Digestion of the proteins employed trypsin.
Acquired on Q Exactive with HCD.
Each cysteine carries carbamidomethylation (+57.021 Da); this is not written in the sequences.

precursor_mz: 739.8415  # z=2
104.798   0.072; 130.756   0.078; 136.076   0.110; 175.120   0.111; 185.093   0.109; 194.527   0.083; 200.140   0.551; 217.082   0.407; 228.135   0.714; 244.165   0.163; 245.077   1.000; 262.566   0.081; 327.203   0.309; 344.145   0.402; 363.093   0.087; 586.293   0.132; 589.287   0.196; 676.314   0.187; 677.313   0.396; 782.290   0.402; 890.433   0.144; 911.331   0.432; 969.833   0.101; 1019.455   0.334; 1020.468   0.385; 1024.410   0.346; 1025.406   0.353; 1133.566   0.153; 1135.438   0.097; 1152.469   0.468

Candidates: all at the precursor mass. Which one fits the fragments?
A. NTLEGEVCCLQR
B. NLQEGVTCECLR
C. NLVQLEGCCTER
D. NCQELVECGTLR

The answer is C. Count of matched b and y ions: 1 for A, 2 for B, 7 for C and 1 for D.

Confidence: 99%
Annotation: 228.135 is b2 | 200.140 is a2 | 1152.469 is y9 | 911.331 is y7 | 782.290 is y6 | 1025.406 is y8 M+1 | 1024.410 is y8 | 327.203 is b3 | 175.120 is y1 | 1135.438 is y9-NH3